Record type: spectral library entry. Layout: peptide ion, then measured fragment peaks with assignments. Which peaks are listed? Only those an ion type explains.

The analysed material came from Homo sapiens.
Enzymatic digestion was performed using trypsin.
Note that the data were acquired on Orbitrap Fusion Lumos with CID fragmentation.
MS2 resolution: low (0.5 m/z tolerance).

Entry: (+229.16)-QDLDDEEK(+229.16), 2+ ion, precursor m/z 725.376
358.34 (17) b1 or y1-H2O
376.35 (26) y1
473.25 (58) b2
474.18 (6) b2 13C
480.36 (5) y6-H2O++
487.28 (9) y2-H2O
505.40 (22) y2
586.33 (8) b3
616.48 (6) y3-H2O
634.40 (86) y3
701.43 (69) b4
702.38 (11) b4 13C
716.31 (27) precursor-H2O++
749.49 (71) y4
816.47 (100) b5
817.59 (8) b5 13C
846.41 (6) y5-H2O
864.39 (28) y5
945.52 (30) b6
977.56 (67) y6
1074.53 (41) b7
1075.42 (5) b7 13C
1092.53 (36) y7
Match confidence: 99%

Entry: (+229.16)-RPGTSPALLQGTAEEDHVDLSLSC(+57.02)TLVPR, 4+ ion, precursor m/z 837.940
505.46 (31) b8++
625.94 (21) b10++
664.26 (40) b17+++
697.38 (46) b18+++
735.60 (100) b19+++
745.44 (33) y6
805.01 (40) b14++
807.52 (24) b6-H2O
869.49 (55) b15++
896.71 (31) b7
986.68 (20) b17-H2O++
993.81 (30) b26+++
1032.65 (39) y9
1033.58 (23) y9 13C
1114.15 (22) y20++
1145.60 (34) y10
1159.47 (20) b20++
1260.63 (34) y11
Match confidence: 99%

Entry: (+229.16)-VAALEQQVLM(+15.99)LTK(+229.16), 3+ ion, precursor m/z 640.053
376.36 (57) y1
377.27 (9) y1 13C
477.38 (41) y2
478.30 (8) y2 13C
485.44 (10) b7++
534.97 (40) b8++
590.46 (17) y3
591.49 (32) b9++
665.16 (100) b10++
721.74 (38) b11++
737.42 (13) y4
763.16 (11) b12-H2O++
772.16 (88) b12++
832.57 (4) y5-H2O
841.50 (3) b6
850.58 (9) y5
851.52 (4) y5 13C
969.56 (3) b7
1068.63 (9) b8
1181.71 (5) b9
Match confidence: 99%

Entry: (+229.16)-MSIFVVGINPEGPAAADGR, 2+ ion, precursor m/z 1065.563
361.28 (12) b1
430.38 (11) b2-H2O
448.30 (17) b2
561.29 (22) b3
708.37 (67) b4
709.37 (8) b4 13C
714.36 (45) y8
779.50 (9) a5
807.52 (100) b5
808.55 (15) b5 13C
906.57 (78) b6
907.63 (12) b6 13C
922.56 (15) y10-H2O
940.45 (51) y10
963.58 (52) b7
1036.54 (14) y11-H2O
1054.41 (30) y11
1056.64 (12) precursor-H2O++
1076.65 (27) b8
1167.56 (12) y12
1190.70 (61) b9
1191.84 (12) b9 13C
1224.61 (97) y13
1225.67 (11) y13 13C
1323.70 (69) y14
1324.73 (8) y14 13C
1416.83 (29) b11
1422.78 (24) y15
1569.83 (34) y16
1770.04 (12) y18
1898.93 (25) b17
Match confidence: 99%